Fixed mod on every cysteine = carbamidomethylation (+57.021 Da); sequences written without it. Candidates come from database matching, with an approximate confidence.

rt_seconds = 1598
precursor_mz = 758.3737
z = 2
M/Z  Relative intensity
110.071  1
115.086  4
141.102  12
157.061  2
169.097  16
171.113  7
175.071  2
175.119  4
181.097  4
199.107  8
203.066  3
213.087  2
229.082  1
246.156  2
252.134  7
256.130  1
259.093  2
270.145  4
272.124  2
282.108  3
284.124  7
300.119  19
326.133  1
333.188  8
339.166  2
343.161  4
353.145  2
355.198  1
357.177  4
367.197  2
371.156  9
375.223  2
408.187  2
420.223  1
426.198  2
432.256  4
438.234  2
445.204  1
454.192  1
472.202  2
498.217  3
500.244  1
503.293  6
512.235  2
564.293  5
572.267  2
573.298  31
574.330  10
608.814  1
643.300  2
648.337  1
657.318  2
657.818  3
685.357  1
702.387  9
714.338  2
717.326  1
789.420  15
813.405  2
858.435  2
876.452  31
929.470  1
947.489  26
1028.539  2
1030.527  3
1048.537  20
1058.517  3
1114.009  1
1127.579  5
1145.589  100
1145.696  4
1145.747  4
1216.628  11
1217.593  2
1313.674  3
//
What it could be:
#1 SDPAPTASSQAAVSAR, almost certain, 99%
PTMs: none | Formula: C61H102N20O25 | Calculated monoisotopic mass: 1514.7325 Da | Matched intensity: 87% | Cleavages seen: 14 of 15 | Residues the ladder does not order: S1-D2
Matched peaks: 1145.59 -> y12, 573.30 -> y12^2+, 876.45 -> y9, 947.49 -> y10, 1048.54 -> y11, 300.12 -> b3, 169.10 -> internal PA, 789.42 -> y8, 141.10 -> internal PA-28, 1216.63 -> y13, 574.33 -> y6, 371.16 -> b4, 702.39 -> y7, 199.11 -> internal PT, 333.19 -> y3, 171.11 -> internal AV, 252.13 -> internal APT-18, 284.12 -> internal DPA, 503.29 -> y5, 564.29 -> y12-18^2+, 1127.58 -> y12-18, 175.12 -> y1, 181.10 -> internal PT-18, 343.16 -> a4, 432.26 -> y4, 270.15 -> internal APT, 357.18 -> internal PTAS, 1313.67 -> y14, 203.07 -> b2, 1030.53 -> y11-18, 282.11 -> b3-18, 353.15 -> b4-18, 438.23 -> internal PAPTA, 175.07 -> a2, 858.44 -> y9-18, 367.20 -> internal PAPT, 572.27 -> internal PTASSQ, 213.09 -> internal DP, 246.16 -> y2, 272.12 -> a3, 608.81 -> y13^2+, 929.47 -> y10-18, 685.36 -> y7-17, 648.34 -> y14-18^2+

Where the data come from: Species of origin: Homo sapiens. Experimental condition: clinical group: histologically normal; time: adult; material: B cells; extract: basic reversed-phase peptide fractionation; method: basic reversed-phase fractionation, LTQ Orbitrap Elite; fraction: 13. The fragments were produced by HCD.